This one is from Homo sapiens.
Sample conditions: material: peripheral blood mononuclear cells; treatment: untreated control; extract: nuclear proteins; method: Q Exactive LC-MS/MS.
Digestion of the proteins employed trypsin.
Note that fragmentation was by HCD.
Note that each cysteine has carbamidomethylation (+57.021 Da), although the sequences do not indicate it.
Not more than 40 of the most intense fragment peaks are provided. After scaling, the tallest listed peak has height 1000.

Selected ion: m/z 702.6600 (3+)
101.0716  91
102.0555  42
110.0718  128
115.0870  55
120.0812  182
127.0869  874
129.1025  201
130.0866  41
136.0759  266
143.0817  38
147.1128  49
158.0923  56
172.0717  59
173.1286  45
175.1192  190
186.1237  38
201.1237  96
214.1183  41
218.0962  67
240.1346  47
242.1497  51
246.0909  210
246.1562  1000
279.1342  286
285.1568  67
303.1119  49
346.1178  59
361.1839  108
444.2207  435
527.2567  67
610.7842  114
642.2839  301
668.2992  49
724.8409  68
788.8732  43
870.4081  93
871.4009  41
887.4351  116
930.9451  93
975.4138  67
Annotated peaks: y1 +R (175.1192), y2 +A (246.1562), y3 +D (361.1839), y8 (887.4351), y8^2+ (444.2207), y11^2+ +FAD (610.7842), y12^2+ +D (668.2992), y13^2+ +I (724.8409), y14^2+ +Q (788.8732), y17^2+ +GNL (930.9451), b2 +(carb)-AM (246.0909), b3 +G (303.1119), y1-17 (158.0923), y8-17 (870.4081), a2 (218.0962), GN internal (172.0717), LQ internal (242.1497), GNL internal (285.1568), PSRAD internal (527.2567), PSRADD internal (642.2839), immonium Q (101.0716), immonium F (120.0812)
Putative IDs:
1) (carb)-AMGNLQIDFADPSRADDAR, probability 99%
Chemical formula: C86H136N28O32S | Monoisotopic mass: 2104.9596 Da | Error: -0.7 ppm | Matched intensity: 59% | Backbone bonds with an ion: 10 of 18 | Taxon: Homo sapiens | Neutral mass: 2104.958 Da | Stretches of unproven order: A1-M2, N4-L5, F9-D11, P12-D16